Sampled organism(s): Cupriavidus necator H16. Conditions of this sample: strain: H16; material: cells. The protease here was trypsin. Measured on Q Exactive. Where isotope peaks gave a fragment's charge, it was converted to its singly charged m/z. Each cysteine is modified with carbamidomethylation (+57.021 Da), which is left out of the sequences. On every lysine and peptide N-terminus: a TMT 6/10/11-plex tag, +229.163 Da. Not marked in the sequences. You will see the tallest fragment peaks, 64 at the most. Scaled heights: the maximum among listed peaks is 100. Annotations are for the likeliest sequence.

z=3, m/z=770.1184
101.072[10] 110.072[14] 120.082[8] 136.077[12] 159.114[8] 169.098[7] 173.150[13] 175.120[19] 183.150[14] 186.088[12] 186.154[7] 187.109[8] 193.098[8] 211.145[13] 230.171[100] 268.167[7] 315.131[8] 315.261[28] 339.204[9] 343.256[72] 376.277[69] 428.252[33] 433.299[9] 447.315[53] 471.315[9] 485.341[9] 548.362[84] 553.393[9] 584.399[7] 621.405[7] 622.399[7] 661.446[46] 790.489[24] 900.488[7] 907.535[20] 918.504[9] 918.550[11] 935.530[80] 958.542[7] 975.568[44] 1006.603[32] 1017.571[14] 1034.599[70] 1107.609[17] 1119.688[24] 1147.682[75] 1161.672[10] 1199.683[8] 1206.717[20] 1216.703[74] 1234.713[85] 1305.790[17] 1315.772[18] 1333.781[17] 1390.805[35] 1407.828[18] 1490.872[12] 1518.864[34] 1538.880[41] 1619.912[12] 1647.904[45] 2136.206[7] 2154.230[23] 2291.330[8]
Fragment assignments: [(376.28, "y1 +K"), (447.32, "y2 +A"), (548.36, "y3 +T"), (661.45, "y4 +I"), (790.49, "y5 +E"), (918.55, "y6 +Q"), (975.57, "y7 +G"), (1161.67, "y9 +SV"), (485.34, "b2 +VR"), (622.40, "b3 +H"), (935.53, "b6 +PSE"), (1034.60, "b7 +V"), (1147.68, "b8 +L"), (1234.71, "b9 +S"), (1333.78, "b10 +V"), (1390.81, "b11 +G"), (1518.86, "b12 +Q"), (1647.90, "b13 +E"), (958.54, "y7-NH3"), (918.50, "b6-NH3"), (1017.57, "b7-NH3"), (1216.70, "b9-H2O"), (1315.77, "b10-H2O"), (907.54, "a6"), (1006.60, "a7"), (1119.69, "a8"), (1206.72, "a9"), (1305.79, "a10"), (1490.87, "a12"), (1619.91, "a13"), (159.11, "internal SV-CO"), (169.10, "internal SV-H2O"), (186.09, "internal GQ"), (187.11, "internal SV"), (315.13, "internal GQE"), (101.07, "imm. Q"), (110.07, "imm. H"), (230.17, "intact tag")]
Candidate sequences:
- VRHPSEVLSVGQEITAK (0.99)
Modified residues: only the fixed ones
Elemental formula: C96[13C]8H176N26[15N]2O30
Theoretical neutral mass: 2307.3316 Da
Matched intensity: 75%
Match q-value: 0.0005
Protein: 30S ribosomal protein S1 (rpsA, Q0KDH6)
Residues whose order the peaks leave open: V1-R2, P4-E6